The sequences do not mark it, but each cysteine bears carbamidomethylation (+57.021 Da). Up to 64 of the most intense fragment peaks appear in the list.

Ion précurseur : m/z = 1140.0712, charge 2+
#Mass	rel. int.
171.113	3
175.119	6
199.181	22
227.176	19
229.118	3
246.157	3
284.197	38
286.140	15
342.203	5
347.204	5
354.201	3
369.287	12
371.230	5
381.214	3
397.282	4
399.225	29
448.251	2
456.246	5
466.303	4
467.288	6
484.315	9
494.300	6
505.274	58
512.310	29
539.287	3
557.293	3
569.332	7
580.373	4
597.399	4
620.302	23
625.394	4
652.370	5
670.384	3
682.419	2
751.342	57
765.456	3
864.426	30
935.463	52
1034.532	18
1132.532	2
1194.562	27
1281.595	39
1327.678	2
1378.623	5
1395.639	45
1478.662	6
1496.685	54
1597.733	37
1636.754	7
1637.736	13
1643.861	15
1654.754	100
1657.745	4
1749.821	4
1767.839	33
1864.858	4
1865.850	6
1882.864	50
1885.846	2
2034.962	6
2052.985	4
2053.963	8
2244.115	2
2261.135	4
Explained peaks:
- y1+, 175.119
- y2+, 246.157
- y3+, 347.204
- y4+, 448.251
- y5+, 505.274
- y6+, 620.302
- y7+, 751.342
- y8+, 864.426
- y9+, 935.463
- y10+, 1034.532
- y11+, 1194.562
- y12+, 1281.595
- y13+, 1395.639
- y14+, 1496.685
- y15+, 1597.733
- y16+, 1654.754
- y17+, 1767.839
- y18+, 1882.864
- y20+, 2052.985
- b2+, 227.176
- b3+, 284.197
- b4+, 397.282
- b5+, 512.310
- b6+, 625.394
- b7+, 682.419
- y13-NH3+, 1378.623
- y16-H2O+, 1636.754
- y16-NH3+, 1637.736
- y17-H2O+, 1749.821
- y18-H2O+, 1864.858
- y18-NH3+, 1865.850
- y20-H2O+, 2034.962
- b5-H2O+, 494.300
- b8-H2O+, 765.456
- a2+, 199.181
- a4+, 369.287
- a5+, 484.315
- a6+, 597.399
- int. IG, 171.113
- int. ID, 229.118
- int. GID, 286.140
- int. IDL, 342.203
- int. IGID, 399.225
Candidates:
- IIGIDLGTTNSCVAIMDGTTAR, probability 0.99
Modifications: only the fixed ones
Calculated mass: 2278.1297 Da
Matched intensity: 90%

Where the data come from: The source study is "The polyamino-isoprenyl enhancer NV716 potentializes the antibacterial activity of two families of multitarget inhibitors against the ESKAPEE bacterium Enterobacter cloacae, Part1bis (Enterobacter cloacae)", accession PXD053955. The sample under study is from Enterobacter cloacae. Sample details: strain: ATCC 23355; material: cell lysate; extract: streptavidin enrichment of click-labelled proteins. The sample was digested using trypsin. Data acquired on Q Exactive Plus. Fragments with a clear isotope pattern were recalculated as singly charged ions.